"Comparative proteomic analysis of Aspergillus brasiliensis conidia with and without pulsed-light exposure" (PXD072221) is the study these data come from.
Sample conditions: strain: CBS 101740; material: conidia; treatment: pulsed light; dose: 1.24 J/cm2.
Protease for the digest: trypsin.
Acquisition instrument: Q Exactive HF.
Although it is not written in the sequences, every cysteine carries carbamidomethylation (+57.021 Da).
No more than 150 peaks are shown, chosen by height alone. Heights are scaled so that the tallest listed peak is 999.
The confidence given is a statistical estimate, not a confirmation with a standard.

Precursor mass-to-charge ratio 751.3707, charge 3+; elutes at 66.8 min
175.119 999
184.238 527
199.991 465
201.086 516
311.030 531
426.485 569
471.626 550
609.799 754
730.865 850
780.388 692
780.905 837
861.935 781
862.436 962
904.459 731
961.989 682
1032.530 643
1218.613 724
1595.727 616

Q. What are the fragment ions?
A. 175.119 y1 +R, 904.459 y7, 1032.530 y8 +Q, 1218.613 y9 +W, 609.799 y9++, 730.865 y11++ +EL, 780.388 y12++ +V, 861.935 y13++ +Y, 961.989 y15++ +SL, 201.086 b2 +EA, 862.436 y13++ isotope

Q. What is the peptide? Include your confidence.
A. EAESLYVELWQHTSKEFR (confident)

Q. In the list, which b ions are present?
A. b2.